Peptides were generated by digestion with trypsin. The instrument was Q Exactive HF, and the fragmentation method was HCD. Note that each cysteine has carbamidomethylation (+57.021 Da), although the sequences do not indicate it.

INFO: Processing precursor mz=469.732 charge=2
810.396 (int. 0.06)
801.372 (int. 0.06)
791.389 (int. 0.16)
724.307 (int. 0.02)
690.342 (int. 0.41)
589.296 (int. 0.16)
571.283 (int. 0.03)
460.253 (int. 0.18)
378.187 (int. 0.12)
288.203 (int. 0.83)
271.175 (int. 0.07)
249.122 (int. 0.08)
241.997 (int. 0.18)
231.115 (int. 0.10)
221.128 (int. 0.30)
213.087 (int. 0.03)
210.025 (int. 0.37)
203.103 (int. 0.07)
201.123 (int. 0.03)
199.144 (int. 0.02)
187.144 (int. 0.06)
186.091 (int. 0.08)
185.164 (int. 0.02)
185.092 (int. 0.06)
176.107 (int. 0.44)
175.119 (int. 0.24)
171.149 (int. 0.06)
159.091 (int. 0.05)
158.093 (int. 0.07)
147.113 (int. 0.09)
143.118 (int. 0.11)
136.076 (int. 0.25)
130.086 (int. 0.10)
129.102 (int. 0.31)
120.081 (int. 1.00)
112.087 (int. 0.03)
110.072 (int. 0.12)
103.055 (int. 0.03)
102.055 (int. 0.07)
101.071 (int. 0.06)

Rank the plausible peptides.
FTTEGDLR, 0.99

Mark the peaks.
102.055,immonium E
112.087,immonium R-17
120.081,immonium F
158.093,y_1-17
175.119,y_1
185.092,int. TT-18
203.103,int. TT
221.128,a_2
231.115,b_2-18
249.122,b_2
271.175,y_2-17
288.203,y_2
460.253,y_4
571.283,y_5-18
589.296,y_5
690.342,y_6
791.389,y_7

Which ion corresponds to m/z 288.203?
m/z 288.203 represents y_2, namely the last 2 residues (LR), charge 1+.

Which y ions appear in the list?
y1, y2, y4, y5, y6 and y7.

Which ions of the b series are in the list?
b2.

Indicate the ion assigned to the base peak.
m/z 120.081: immonium F, the immonium ion of phenylalanine.